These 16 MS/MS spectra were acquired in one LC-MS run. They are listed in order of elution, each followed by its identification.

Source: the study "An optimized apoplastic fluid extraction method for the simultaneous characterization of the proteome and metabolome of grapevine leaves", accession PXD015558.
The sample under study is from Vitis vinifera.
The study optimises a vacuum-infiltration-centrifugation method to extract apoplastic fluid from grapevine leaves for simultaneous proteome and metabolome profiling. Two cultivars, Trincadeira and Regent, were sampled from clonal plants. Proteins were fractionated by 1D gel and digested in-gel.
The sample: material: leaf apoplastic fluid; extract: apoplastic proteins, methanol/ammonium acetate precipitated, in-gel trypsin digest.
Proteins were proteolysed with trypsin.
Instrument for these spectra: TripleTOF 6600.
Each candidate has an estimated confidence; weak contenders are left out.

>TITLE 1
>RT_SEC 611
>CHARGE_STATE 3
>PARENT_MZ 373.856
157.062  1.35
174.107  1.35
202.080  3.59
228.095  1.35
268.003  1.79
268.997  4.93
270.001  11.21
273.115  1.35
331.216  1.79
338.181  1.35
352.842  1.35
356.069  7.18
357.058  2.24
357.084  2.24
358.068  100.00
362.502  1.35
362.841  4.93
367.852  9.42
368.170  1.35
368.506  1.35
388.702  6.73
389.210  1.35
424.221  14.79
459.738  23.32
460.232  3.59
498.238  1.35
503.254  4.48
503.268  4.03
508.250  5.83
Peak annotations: 202.08 [b2], 273.12 [b3], 331.22 [y2], 338.18 [y5++], 367.85 [parent-H2O+++], 368.17 [parent-NH3+++], 368.51 [parent-NH3+++ M+1], 388.70 [y6++], 389.21 [y6++ M+1], 424.22 [y7++], 459.74 [y8++], 460.23 [y8++ M+1], 503.25 [y9++]
Top candidate: NSAATTQDRR
Assignment confidence: 99%
Mods: none | Share of listed intensity explained: 33% | Backbone bonds with an ion: 6 of 9

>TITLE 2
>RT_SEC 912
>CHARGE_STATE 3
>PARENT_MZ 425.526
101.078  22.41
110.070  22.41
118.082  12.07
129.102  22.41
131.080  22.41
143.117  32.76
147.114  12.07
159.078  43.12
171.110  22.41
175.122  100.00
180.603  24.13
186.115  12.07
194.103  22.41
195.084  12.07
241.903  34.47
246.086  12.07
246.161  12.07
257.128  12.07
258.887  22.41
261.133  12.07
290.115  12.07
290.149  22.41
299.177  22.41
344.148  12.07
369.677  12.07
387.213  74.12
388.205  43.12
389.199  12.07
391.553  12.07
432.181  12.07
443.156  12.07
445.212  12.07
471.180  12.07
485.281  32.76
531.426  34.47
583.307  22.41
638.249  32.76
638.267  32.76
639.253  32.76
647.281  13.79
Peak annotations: 143.12 [a2], 171.11 [b2], 175.12 [y1], 194.10 [y3++], 257.13 [y5-H2O++], 290.15 [y2], 299.18 [b3], 387.21 [y3]
Top candidate: GLQQSDDGSPDR
Assignment confidence: 90%
Mods: none | Share of listed intensity explained: 32% | Backbone bonds with an ion: 5 of 11

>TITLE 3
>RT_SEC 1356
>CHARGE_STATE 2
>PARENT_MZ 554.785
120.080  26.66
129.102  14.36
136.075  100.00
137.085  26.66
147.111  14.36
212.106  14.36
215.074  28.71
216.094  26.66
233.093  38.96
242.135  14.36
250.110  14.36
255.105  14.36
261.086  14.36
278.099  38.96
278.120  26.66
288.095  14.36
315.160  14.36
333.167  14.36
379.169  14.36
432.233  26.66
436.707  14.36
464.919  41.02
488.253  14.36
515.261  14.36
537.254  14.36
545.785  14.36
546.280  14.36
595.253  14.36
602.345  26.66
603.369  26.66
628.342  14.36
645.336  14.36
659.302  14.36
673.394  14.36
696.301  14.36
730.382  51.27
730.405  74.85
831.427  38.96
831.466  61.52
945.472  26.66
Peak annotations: 129.10 [y1-H2O], 136.08 [Y immonium], 147.11 [y1], 216.09 [int. NT], 250.11 [a2], 261.09 [b2-NH3], 278.12 [b2], 315.16 [y3-H2O], 333.17 [y3], 379.17 [b3], 432.23 [y4], 545.79 [parent-H2O++], 546.28 [parent-NH3++], 602.35 [y6], 659.30 [b7-H2O], 673.39 [y7], 730.41 [y8], 831.47 [y9], 945.47 [y10]
Top candidate: YNTGAGIVEGK
Assignment confidence: 99%
Mods: none | Share of listed intensity explained: 52% | Backbone bonds with an ion: 8 of 10

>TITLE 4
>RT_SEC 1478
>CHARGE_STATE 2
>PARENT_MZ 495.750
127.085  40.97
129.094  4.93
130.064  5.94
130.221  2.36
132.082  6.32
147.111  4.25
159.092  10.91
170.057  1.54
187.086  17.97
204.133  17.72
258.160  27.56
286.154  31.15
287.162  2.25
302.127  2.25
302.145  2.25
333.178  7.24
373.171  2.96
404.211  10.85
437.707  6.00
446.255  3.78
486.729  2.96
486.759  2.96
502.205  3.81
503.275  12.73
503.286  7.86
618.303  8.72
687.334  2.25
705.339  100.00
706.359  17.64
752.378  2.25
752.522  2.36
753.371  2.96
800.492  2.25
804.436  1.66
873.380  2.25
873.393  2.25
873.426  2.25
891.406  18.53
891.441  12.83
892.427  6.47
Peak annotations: 147.11 [y1], 159.09 [W immonium], 204.13 [y2], 258.16 [a2], 286.15 [b2], 287.16 [b2 M+1], 333.18 [y3], 373.17 [int. SDVA], 404.21 [y4], 437.71 [y8-NH3++], 486.73 [parent-H2O++], 503.29 [y5], 618.30 [y6], 687.33 [y7-H2O], 705.34 [y7], 873.43 [y8-H2O], 891.41 [y8]
Top candidate: VWSDVAEGK
Assignment confidence: 99%
Mods: none | Share of listed intensity explained: 62% | Backbone bonds with an ion: 8 of 8

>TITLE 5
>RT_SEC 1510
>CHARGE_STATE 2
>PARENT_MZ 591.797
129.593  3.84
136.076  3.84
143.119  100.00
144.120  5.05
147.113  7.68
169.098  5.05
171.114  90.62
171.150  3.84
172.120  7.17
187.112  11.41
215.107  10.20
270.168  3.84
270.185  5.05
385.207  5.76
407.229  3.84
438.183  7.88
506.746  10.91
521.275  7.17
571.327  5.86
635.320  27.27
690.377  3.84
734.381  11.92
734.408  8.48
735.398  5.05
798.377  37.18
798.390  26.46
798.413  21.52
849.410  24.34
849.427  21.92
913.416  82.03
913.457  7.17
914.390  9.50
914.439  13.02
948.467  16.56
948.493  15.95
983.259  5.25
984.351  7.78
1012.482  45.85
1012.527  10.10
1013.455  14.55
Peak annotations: 136.08 [Y immonium], 143.12 [a2], 144.12 [a2 M+1], 147.11 [y1], 171.11 [b2], 172.12 [b2 M+1], 187.11 [int. VD-CO], 215.11 [int. VD], 270.19 [b3], 385.21 [b4], 407.23 [y3], 506.75 [y8++], 521.28 [y4], 571.33 [y5-CH4SO], 635.32 [y5], 734.38 [y6-CH4SO], 798.38 [y6], 849.41 [y7-CH4SO], 913.42 [y7], 948.49 [y8-CH4SO], 1012.48 [y8]
Top candidate: AVVDYNNM[Oxidation]LK
Assignment confidence: 99%
Mods: oxidation on M8 | Share of listed intensity explained: 73% | Backbone bonds with an ion: 7 of 9

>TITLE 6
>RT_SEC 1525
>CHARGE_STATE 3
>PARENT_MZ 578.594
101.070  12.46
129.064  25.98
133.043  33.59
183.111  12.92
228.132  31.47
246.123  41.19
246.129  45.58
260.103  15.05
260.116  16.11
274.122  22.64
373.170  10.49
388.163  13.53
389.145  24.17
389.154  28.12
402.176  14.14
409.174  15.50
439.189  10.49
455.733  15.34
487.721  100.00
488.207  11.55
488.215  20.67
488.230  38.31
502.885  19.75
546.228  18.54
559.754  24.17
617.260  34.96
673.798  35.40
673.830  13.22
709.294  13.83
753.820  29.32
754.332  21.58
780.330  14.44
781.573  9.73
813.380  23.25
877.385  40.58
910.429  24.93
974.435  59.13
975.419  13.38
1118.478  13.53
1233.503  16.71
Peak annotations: 101.07 [a2], 129.06 [b2], 133.04 [C(cam) immonium], 228.13 [b3], 246.12 [int. C[Carbamidomethyl]L-CO], 260.10 [int. VC[Carbamidomethyl]], 274.12 [int. C[Carbamidomethyl]L], 373.17 [int. LDGS], 388.16 [b4], 389.15 [int. C[Carbamidomethyl]LD], 409.17 [y3], 439.19 [y7++], 487.72 [y8++], 488.22 [int. VC[Carbamidomethyl]LD], 488.23 [y8++ M+1], 502.89 [y13+++], 546.23 [y4], 559.75 [y10++], 617.26 [y11++], 673.80 [y12++], 709.29 [y5], 753.82 [y13++], 754.33 [y13++ M+1], 780.33 [y6], 813.38 [y7-CH4SO], 877.39 [y7], 910.43 [y8-CH4SO], 974.44 [y8], 1118.48 [y10], 1233.50 [y11]
Top candidate: GAVC[Carbamidomethyl]LDGSPPAYHM[Oxidation]DK
Assignment confidence: 99%
Mods: carbamidomethylation on C4 and oxidation on M14 | Share of listed intensity explained: 82% | Backbone bonds with an ion: 11 of 15

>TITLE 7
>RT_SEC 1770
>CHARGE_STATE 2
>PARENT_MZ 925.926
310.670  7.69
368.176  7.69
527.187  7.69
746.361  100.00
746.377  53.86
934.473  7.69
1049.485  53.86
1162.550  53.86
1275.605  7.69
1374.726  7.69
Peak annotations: 746.36 [y7], 934.47 [y9], 1049.49 [y10], 1162.55 [y11], 1275.61 [y12], 1374.73 [y13]
Top candidate: GC[Carbamidomethyl]DGSVLIDSTPSNTAEK
Assignment confidence: 90%
Mods: carbamidomethylation on C2 | Share of listed intensity explained: 75% | Backbone bonds with an ion: 6 of 17

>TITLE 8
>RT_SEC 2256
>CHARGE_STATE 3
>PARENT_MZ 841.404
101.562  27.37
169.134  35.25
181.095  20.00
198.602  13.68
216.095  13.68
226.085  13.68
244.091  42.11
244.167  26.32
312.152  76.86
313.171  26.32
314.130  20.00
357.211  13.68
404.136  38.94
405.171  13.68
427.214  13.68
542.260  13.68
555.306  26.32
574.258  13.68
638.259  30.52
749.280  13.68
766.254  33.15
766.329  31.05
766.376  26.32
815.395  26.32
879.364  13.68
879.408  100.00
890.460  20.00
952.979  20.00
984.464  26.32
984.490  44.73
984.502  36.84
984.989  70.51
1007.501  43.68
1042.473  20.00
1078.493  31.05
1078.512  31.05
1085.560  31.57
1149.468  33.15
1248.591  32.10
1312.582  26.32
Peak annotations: 216.10 [a2], 226.09 [b2-H2O], 244.09 [b2], 244.17 [y2], 312.15 [int. PVD], 357.21 [int. LDK], 427.21 [int. DPTL], 574.26 [y5-CH4SO], 638.26 [y5], 749.28 [y6-NH3], 766.33 [y6], 879.41 [y7], 984.49 [y17++], 984.99 [y17++ M+1], 1007.50 [y8], 1078.49 [y9], 1248.59 [y11-CH4SO], 1312.58 [y11]
Top candidate: ENPVDPTLDKTYAAQLQSM[Oxidation]C[Carbamidomethyl]PK
Assignment confidence: 90%
Mods: oxidation on M19 and carbamidomethylation on C20 | Share of listed intensity explained: 54% | Backbone bonds with an ion: 9 of 21

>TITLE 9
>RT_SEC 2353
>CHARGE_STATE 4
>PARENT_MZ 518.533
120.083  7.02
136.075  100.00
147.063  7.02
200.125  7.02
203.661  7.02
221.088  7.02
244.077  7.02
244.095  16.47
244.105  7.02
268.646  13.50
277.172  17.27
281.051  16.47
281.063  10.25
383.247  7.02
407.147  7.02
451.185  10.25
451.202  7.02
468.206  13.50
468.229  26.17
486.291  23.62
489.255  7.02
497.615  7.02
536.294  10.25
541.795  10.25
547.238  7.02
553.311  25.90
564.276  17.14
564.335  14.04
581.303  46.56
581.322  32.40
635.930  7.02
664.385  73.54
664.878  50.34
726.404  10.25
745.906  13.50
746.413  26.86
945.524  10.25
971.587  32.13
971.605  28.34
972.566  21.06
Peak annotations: 136.08 [Y immonium], 244.10 [int. GAD], 383.25 [y3], 451.20 [b4-NH3], 468.23 [b4], 486.29 [y8++], 497.62 [y13+++], 553.31 [a5], 564.28 [b5-NH3], 581.30 [b5], 664.39 [y12++], 664.88 [y12++ M+1], 726.40 [int. PHLQLH], 745.91 [y13++], 971.59 [y8]
Top candidate: [Gln->pyro-Glu]-QKNNIYGADIPHLQLHVK
Assignment confidence: 90%
Mods: cyclisation to pyroglutamate on the N-terminus | Share of listed intensity explained: 59% | Backbone bonds with an ion: 5 of 17

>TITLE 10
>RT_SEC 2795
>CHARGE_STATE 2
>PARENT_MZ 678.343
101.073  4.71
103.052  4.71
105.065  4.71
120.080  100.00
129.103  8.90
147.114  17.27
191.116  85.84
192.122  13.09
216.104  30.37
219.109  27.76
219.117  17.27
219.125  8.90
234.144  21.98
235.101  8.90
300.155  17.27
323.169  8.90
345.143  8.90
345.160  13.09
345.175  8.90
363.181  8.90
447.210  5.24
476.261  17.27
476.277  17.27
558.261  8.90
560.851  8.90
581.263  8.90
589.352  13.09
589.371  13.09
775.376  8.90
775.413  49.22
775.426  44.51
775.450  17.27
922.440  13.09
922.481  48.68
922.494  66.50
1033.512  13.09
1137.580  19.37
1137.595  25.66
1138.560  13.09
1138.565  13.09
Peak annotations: 101.07 [Q immonium], 120.08 [F immonium], 129.10 [y1-H2O], 147.11 [y1], 191.12 [a2], 192.12 [a2 M+1], 219.12 [b2], 234.14 [y2], 300.16 [int. GEI], 345.18 [y3-H2O], 363.18 [y3], 476.28 [y4], 581.26 [b5], 589.35 [y5], 775.43 [y7], 922.49 [y8], 1033.51 [y9-NH3], 1137.58 [y10], 1138.57 [y10 M+1]
Top candidate: AFSQFGEILESK
Assignment confidence: 99%
Mods: none | Share of listed intensity explained: 59% | Backbone bonds with an ion: 8 of 11

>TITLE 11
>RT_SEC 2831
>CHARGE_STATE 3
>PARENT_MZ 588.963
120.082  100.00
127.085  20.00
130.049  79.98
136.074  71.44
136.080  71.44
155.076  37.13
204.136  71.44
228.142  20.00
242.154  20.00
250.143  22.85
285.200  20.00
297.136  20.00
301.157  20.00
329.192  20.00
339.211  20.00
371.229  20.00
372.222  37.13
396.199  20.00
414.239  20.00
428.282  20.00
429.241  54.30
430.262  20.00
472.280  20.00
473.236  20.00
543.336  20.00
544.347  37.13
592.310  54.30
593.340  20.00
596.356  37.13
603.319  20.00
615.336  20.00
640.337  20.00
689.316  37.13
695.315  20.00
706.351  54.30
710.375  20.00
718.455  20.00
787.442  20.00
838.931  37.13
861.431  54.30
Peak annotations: 127.09 [a2], 136.07 [Y immonium], 155.08 [b2], 204.14 [y2], 372.22 [y4], 429.24 [y5], 592.31 [y6], 596.36 [b6], 689.32 [y7-NH3], 706.35 [y7]
Top candidate: GPLQISWNYNYGPAGK
Assignment confidence: 90%
Mods: none | Share of listed intensity explained: 35% | Backbone bonds with an ion: 7 of 15

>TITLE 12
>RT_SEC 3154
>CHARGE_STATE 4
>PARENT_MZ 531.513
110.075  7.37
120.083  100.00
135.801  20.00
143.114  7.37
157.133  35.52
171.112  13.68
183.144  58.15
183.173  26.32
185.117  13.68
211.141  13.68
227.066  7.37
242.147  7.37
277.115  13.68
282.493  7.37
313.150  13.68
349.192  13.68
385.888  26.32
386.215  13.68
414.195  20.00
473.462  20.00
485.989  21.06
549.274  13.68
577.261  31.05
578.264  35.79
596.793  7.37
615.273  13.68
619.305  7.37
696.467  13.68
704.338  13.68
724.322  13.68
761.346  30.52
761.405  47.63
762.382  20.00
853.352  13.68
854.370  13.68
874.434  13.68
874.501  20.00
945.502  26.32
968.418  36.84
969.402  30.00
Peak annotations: 120.08 [F immonium], 171.11 [a2], 211.14 [int. PI], 242.15 [int. AIG], 277.12 [int. FE], 313.15 [int. PTN], 349.19 [y3], 385.89 [y11+++], 414.20 [b4], 549.27 [a5], 577.26 [b5], 704.34 [y6], 724.32 [b6], 761.41 [y7], 853.35 [b7], 854.37 [b7 M+1], 874.43 [y8], 945.50 [y9], 968.42 [b8]
Top candidate: TPTNYFEDPIAIGAFHAMK
Assignment confidence: 99%
Mods: none | Share of listed intensity explained: 52% | Backbone bonds with an ion: 10 of 18

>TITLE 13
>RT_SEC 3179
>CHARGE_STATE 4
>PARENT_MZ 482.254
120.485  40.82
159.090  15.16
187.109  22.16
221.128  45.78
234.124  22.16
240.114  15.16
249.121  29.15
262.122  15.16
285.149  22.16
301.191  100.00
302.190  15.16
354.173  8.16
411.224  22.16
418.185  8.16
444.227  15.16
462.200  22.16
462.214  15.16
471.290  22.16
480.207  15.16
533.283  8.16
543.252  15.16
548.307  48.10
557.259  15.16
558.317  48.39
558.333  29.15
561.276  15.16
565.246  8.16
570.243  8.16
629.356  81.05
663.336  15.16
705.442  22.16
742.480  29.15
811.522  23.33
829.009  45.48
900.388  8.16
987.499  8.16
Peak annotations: 187.11 [y2-NH3], 221.13 [a2], 234.12 [int. NF-CO], 249.12 [b2], 262.12 [int. NF], 285.15 [int. GIN], 462.20 [b5-H2O], 471.29 [y5], 480.21 [b5], 558.32 [y6], 629.36 [y7]
Top candidate: TFSGSVSGINFSLASGLPGK
Assignment confidence: 90%
Mods: none | Share of listed intensity explained: 38% | Backbone bonds with an ion: 5 of 19

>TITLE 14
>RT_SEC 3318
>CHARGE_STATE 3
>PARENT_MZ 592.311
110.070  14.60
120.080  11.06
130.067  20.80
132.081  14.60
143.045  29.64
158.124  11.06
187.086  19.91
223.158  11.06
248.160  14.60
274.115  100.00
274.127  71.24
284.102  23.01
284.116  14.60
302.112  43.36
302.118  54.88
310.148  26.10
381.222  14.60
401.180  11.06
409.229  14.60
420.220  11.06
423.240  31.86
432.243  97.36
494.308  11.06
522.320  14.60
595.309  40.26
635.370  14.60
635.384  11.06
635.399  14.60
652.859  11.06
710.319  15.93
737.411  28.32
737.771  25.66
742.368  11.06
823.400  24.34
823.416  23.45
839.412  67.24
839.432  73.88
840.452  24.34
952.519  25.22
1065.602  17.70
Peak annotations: 110.07 [H immonium], 120.08 [F immonium], 248.16 [y2], 274.12 [a2], 284.10 [b2-H2O], 302.11 [b2], 310.15 [int. ATH], 401.18 [b3], 420.22 [y7++], 423.24 [int. ATHI], 432.24 [y4], 595.31 [y5], 710.32 [b6], 737.41 [y13++], 742.37 [y6], 823.42 [b7], 839.43 [y7], 952.52 [y8], 1065.60 [y9]
Top candidate: DWVATHILPFYPSTK
Assignment confidence: 99%
Mods: none | Share of listed intensity explained: 56% | Backbone bonds with an ion: 9 of 14

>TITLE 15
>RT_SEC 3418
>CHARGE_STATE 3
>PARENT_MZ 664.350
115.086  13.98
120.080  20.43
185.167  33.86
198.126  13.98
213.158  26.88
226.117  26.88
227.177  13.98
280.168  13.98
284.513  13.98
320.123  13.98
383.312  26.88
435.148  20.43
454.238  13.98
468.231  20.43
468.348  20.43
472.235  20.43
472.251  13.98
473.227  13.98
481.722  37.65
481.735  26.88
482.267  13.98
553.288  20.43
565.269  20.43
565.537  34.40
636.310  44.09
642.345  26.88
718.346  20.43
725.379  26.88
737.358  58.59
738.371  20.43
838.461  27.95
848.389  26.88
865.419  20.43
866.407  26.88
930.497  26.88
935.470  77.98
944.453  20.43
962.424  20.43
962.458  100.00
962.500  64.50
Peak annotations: 120.08 [F immonium], 185.17 [a2], 213.16 [b2], 320.12 [int. FGD], 435.15 [int. FGDD], 473.23 [y8-NH3++], 481.74 [y8++], 565.27 [y4], 636.31 [y5], 737.36 [y6], 738.37 [y6 M+1], 848.39 [y7-NH3], 865.42 [y7], 930.50 [b9], 944.45 [y8-H2O], 962.46 [y8]
Top candidate: IVIGLFGDDVPQTAENFR
Assignment confidence: 90%
Mods: none | Share of listed intensity explained: 45% | Backbone bonds with an ion: 7 of 17

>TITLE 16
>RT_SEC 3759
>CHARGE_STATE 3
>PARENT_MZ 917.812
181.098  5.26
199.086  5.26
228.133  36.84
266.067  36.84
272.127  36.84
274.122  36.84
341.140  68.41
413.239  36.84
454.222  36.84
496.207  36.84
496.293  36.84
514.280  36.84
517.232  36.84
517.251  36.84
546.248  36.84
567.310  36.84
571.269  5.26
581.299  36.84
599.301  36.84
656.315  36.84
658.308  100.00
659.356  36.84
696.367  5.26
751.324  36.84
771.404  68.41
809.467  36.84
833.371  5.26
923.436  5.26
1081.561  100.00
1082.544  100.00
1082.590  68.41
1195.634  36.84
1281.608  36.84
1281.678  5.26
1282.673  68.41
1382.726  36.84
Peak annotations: 272.13 [int. EAA], 274.12 [b2], 413.24 [int. PTIT], 496.29 [y4], 567.31 [y5], 658.31 [b6], 696.37 [y6], 771.40 [b7], 809.47 [y7], 1081.56 [y10], 1281.68 [y12], 1382.73 [y13]
Top candidate: LC[Carbamidomethyl]EAALIATDPTITSLGTNLEASVYK
Assignment confidence: 90%
Mods: carbamidomethylation on C2 | Share of listed intensity explained: 38% | Backbone bonds with an ion: 10 of 25